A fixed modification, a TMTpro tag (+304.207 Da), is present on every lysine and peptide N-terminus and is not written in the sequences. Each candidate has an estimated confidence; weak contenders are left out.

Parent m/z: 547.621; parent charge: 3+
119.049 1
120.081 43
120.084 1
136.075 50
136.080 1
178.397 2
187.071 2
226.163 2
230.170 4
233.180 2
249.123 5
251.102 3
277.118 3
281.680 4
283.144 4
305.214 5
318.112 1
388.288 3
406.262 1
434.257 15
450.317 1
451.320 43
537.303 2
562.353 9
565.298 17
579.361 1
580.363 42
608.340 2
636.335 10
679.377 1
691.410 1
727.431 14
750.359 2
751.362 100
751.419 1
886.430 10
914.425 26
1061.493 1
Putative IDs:
1. EMADYFEK (confidence 99%)
Explained intensity: 93%
Bonds covered: 7 of 7
Protein's organism: Saccharomyces cerevisiae
Order not shown by the fragments: none
Peak labels: imm(F) = 120.081, imm(Y) = 136.075, AD internal = 187.071, y1 2+ = 226.163, FE-CO internal = 249.123, FE internal = 277.118, y2-H2O 2+ = 281.680, tag ion = 305.214, MAD internal = 318.112, a1 = 406.262, b1 = 434.257, y1 = 451.320, a2 = 537.303, y2-H2O = 562.353, b2 = 565.298, y2 = 580.363, a3 = 608.340, b3 = 636.335, y3 = 727.431, b4 = 751.362, a5 = 886.430, b5 = 914.425, b6 = 1061.493

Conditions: Sample: Saccharomyces cerevisiae. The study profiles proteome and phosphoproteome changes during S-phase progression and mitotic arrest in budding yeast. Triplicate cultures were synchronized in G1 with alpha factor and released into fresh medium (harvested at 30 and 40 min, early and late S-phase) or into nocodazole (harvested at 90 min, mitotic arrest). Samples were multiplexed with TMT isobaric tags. Cells harvested by centrifugation, rinsed with 20% TCA, digested, TMT-labelled and multiplexed; proteome and phosphopeptide-enriched fractions analysed on Orbitrap Fusion Lumos and Orbitrap Eclipse. The sample: strain: W303; material: cells; genotype: wild type; medium: YEPD (yeast extract, peptone, glucose); method: TMT isobaric labelling. The proteins underwent trypsin digestion. The spectra were recorded with HCD fragmentation.